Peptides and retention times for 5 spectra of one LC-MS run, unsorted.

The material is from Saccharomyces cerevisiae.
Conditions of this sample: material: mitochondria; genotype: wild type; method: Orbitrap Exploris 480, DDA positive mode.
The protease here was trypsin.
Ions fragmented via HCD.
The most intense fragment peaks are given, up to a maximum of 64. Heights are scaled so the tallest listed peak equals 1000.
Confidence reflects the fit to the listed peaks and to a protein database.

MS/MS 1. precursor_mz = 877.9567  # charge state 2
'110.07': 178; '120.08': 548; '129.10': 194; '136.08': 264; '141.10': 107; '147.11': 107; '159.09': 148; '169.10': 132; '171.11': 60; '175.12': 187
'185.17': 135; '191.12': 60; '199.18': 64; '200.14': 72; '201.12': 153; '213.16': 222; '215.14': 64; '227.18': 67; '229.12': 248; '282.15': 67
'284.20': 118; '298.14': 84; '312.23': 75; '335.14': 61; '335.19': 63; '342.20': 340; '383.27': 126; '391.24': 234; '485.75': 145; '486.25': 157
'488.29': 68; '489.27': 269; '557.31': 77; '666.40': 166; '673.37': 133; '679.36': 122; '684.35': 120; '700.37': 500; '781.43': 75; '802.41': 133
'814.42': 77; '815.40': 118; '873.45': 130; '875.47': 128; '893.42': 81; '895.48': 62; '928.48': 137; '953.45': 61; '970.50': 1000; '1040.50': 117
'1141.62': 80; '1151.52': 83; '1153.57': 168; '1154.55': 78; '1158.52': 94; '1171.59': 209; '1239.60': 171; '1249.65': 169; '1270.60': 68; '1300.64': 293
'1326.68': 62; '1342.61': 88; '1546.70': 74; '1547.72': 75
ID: IDLLFEENN(+0.98)FKPFK
Confidence: very strong
Other possibilities: none close
Fragment annotation: immonium F at 120.08, y1-H2O+ at 129.10, y1+ at 147.11, a2+ at 201.12, b2+ at 229.12, b3+ at 342.20, y3+ at 391.24, y5+ at 666.40, y6+ at 781.43, y7+ at 895.48, y9+ at 1153.57, y10+ at 1300.64
RT: 71.8 min

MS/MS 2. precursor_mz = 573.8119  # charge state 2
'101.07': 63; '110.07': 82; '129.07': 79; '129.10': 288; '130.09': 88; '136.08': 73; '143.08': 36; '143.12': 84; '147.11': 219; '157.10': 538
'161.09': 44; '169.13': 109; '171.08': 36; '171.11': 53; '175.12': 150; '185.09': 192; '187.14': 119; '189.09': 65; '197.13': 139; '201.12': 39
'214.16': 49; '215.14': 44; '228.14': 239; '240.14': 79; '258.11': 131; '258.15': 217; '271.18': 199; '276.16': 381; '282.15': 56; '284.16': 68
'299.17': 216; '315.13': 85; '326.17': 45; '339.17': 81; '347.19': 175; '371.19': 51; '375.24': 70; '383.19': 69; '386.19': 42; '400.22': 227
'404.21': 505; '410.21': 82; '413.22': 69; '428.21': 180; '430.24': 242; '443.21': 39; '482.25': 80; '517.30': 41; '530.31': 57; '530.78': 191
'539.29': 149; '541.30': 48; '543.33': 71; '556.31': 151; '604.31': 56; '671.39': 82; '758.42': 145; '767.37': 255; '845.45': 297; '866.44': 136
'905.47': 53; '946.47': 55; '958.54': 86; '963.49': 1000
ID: STISSQIPGTR
Confidence: very strong
Other possibilities: none close
Fragment annotation: immonium Q at 101.07, a2+ at 161.09, b2-H2O+ at 171.08, y1+ at 175.12, b2+ at 189.09, b3-H2O+ at 284.16, b4-H2O+ at 371.19, y4-NH3+ at 413.22, y4+ at 430.24, y5+ at 543.33, b6+ at 604.31, y6+ at 671.39, y7+ at 758.42, y8+ at 845.45, y9+ at 958.54
RT: 23.1 min

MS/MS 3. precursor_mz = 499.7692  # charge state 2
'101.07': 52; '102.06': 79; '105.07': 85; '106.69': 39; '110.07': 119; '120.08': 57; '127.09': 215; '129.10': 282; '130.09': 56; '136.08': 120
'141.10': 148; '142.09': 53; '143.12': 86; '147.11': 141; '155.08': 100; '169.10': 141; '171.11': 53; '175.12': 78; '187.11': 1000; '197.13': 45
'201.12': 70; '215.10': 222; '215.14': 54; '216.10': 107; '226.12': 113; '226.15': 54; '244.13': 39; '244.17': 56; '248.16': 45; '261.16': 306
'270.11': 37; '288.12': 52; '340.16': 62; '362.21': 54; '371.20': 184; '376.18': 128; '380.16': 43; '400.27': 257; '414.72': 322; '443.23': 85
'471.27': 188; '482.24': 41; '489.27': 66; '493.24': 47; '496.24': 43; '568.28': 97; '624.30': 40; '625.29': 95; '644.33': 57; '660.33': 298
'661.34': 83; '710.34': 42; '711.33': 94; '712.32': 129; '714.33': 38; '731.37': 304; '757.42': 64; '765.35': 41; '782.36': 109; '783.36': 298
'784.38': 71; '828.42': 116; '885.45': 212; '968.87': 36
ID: IGPAGNIN(+0.98)NK
Confidence: strong
Other possibilities: none close
Fragment annotation: y1-H2O+ at 129.10, y1-NH3+ at 130.09, a2+ at 143.12, y1+ at 147.11, b2+ at 171.11, int GPA at 226.12, y2-NH3+ at 244.13, y2+ at 261.16, int PAGN at 340.16, y3+ at 376.18, y8++ at 414.72, y9++ at 443.23, y4+ at 489.27, b6-NH3+ at 493.24, y6+ at 660.33, y7+ at 731.37, y8+ at 828.42, y9+ at 885.45
RT: 13.2 min

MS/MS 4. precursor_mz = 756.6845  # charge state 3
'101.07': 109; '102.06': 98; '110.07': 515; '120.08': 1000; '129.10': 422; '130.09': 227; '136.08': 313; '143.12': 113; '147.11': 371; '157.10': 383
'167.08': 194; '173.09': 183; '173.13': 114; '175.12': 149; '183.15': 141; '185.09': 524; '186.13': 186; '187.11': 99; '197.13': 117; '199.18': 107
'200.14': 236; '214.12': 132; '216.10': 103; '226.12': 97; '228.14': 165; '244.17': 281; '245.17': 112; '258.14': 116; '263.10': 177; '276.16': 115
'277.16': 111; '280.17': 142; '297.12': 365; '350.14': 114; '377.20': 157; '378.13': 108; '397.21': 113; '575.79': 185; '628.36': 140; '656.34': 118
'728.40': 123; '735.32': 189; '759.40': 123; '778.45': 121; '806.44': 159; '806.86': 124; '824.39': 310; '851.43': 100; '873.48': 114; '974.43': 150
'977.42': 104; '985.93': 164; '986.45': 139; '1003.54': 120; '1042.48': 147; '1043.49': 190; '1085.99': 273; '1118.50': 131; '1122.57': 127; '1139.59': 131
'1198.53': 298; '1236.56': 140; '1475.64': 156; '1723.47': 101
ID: PSLGGPFHLEDMYGNEFTEK
Confidence: very strong
Other possibilities: none close
Fragment annotation: immonium E at 102.06, immonium H at 110.07, immonium F at 120.08, y1-H2O+ at 129.10, y1-NH3+ at 130.09, immonium Y at 136.08, y1+ at 147.11, a2+ at 157.10, b2-H2O+ at 167.08, b2+ at 185.09, int LGG at 228.14, y2-H2O+ at 258.14, y2+ at 276.16, b3-H2O+ at 280.17, y3+ at 377.20, b8++ at 397.21, b11++ at 575.79, b7+ at 656.34, y13++ at 806.86, y7+ at 824.39, y17-NH3++ at 977.42, y17++ at 985.93, y18++ at 1042.48, y19++ at 1085.99, y9+ at 1118.50, y12+ at 1475.64
RT: 63.0 min

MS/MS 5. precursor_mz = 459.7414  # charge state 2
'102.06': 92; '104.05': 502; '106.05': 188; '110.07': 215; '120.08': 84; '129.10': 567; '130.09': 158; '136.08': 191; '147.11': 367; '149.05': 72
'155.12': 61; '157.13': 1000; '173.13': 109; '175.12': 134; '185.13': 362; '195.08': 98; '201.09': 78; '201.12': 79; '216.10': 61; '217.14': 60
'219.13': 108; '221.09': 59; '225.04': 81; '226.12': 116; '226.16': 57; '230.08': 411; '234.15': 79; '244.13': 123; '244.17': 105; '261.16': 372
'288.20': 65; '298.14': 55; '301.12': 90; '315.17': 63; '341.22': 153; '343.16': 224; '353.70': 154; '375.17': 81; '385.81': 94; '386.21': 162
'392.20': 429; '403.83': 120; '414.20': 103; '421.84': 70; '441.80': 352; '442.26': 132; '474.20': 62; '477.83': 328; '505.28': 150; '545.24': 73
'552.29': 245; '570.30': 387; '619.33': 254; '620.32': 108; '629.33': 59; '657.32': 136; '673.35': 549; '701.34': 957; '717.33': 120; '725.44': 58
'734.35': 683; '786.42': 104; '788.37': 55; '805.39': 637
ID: LAN(+0.98)NIMNK
Confidence: strong
Other possibilities: LANN(+0.98)IMNK (very weak)
The doubt is over which residue is modified.
Fragment annotation (best match): immonium M at 104.05, y1-H2O+ at 129.10, y1-NH3+ at 130.09, y1+ at 147.11, a2+ at 157.13, b2+ at 185.13, int N(+0.98)N at 230.08, y2-NH3+ at 244.13, y2+ at 261.16, int AN(+0.98)N at 301.12, int N(+0.98)NI at 343.16, y3-NH3+ at 375.17, a4+ at 386.21, y3+ at 392.20, b4+ at 414.20, int N(+0.98)NIM at 474.20, y4+ at 505.28, y5+ at 619.33, y6-NH3+ at 717.33, y6+ at 734.35, y7+ at 805.39
RT: 17.7 min